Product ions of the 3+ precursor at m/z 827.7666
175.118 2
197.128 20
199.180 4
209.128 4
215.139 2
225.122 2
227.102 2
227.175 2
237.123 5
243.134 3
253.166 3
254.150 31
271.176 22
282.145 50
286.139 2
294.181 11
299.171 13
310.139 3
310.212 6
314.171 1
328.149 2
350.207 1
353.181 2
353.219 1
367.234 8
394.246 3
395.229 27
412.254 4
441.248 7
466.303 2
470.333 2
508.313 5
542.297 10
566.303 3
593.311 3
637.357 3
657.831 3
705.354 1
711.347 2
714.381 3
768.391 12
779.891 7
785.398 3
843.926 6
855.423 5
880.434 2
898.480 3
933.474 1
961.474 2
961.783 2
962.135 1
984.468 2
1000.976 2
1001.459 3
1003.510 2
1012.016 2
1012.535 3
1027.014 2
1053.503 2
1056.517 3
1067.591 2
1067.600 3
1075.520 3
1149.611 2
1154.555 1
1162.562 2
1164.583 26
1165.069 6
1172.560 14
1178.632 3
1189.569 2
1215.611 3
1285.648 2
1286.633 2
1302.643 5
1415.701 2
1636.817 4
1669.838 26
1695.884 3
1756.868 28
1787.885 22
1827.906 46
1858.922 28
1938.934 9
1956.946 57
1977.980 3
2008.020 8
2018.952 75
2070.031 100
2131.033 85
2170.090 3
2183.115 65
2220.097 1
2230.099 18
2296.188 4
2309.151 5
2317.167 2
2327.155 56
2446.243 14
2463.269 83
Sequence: (+57.02)-QLIIEASPMRLPGYSPETFFK
Confidence: 0.50
Runners-up: none found
Precursor neutral mass: 2480.278 Da
Interpreted peaks: internal-LI-28 = 199.180 | internal-IE-28 = 215.139 | internal-IE-18 = 225.122 | internal-PE = 227.102 | internal-LI = 227.175 | internal-IE = 243.134 | a2 = 271.176 | b2-17 = 282.145 | y2 = 294.181 | b2 = 299.171 | internal-PET-18 = 310.139 | internal-IEA = 314.171 | internal-PET = 328.149 | b3-18 = 394.246 | b3-17 = 395.229 | b3 = 412.254 | y3 = 441.248 | b4-17 = 508.313 | y4 = 542.297 | b5-17 = 637.357 | y6 = 768.391 | y7 = 855.423 | y8-17 = 1001.459 | b18-18^2 = 1012.016 | y18-17^2 = 1027.014 | y10-18 = 1154.555 | y10 = 1172.560 | b10-18 = 1178.632 | y11 = 1285.648 | y14 = 1669.838 | b15-18 = 1695.884 | y15 = 1756.868 | y16 = 1827.906 | y17-18 = 1938.934 | y17 = 1956.946 | y18 = 2070.031 | b19-18 = 2170.090 | y19 = 2183.115 | y20 = 2296.188 | b20-18 = 2317.167

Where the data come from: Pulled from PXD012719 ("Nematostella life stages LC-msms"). The material is from Nematostella vectensis. Protein digestion was performed with trypsin. What were the spectra measured on? Q Exactive. Fragment peaks have been charge-reduced to 1+ wherever their charge could be determined.